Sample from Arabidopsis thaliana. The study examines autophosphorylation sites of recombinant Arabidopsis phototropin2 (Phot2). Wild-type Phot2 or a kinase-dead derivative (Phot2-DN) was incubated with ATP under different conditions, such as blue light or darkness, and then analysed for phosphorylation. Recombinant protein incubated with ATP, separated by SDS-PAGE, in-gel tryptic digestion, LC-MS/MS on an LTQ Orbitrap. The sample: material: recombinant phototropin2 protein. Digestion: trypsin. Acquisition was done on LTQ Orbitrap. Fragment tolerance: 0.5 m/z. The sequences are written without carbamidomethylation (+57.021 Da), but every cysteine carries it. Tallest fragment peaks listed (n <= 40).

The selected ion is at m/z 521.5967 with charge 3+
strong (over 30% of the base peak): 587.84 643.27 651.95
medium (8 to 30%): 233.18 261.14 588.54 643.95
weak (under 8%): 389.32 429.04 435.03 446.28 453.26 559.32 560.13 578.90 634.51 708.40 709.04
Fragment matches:
  233.18 a2
  261.14 b2
  389.32 b3
  453.26 y8²⁺
  587.84 y11²⁺
  651.95 y12²⁺
  708.40 y13²⁺
Best candidate: FLQGPDTDKN[+0.9840]EVAK
P(correct): 80%
Precursor neutral mass: 1561.768 Da